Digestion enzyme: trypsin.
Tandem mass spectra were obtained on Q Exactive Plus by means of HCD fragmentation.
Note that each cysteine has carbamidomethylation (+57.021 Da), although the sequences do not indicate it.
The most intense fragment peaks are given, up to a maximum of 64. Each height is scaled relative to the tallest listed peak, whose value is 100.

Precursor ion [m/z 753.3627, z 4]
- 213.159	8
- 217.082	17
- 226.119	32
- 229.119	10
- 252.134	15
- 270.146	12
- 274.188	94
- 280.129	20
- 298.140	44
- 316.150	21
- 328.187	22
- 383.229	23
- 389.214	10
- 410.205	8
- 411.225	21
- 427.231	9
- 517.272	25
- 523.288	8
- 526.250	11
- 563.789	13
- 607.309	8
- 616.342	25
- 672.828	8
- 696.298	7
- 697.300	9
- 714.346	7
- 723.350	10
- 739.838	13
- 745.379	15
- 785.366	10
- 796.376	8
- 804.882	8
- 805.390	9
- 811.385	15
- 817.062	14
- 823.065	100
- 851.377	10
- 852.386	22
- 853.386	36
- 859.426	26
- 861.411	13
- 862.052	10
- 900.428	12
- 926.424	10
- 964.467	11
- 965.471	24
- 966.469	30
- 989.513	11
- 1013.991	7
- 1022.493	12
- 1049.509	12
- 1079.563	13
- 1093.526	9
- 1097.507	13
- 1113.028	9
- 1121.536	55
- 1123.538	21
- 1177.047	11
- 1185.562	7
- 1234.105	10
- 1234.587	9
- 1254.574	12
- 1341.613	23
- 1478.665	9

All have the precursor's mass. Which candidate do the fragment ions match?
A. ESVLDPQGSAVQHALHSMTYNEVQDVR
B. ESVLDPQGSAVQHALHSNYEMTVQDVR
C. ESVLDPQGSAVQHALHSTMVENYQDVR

Selected: A, ESVLDPQGSAVQHALHSMTYNEVQDVR. Matched ions (b and y): 22 for A, 20 for B and 20 for C.

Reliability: almost certain, 99%
Identified fragments: 274.19 is y2, 389.21 is y3, 517.27 is y4, 616.34 is y5, 745.38 is y6, 859.43 is y7, 1022.49 is y8, 1123.54 is y9, 1254.57 is y10, 1341.61 is y11, 1478.67 is y12, 739.84 is y12 2+, 796.38 is y13 2+, 900.43 is y15 2+, 1013.99 is y17 2+, 1049.51 is y18 2+, 1121.54 is y20 2+, 1185.56 is y21 2+, 823.07 is y22 3+, 861.41 is y23 3+, 217.08 is b2, 316.15 is b3, 1113.03 is y20-NH3 2+, 1177.05 is y21-NH3 2+, 298.14 is b3-H2O, 411.23 is b4-H2O, 526.25 is b5-H2O, 213.16 is VL internal, 226.12 is PQ internal, 229.12 is LD internal, 328.19 is VLD internal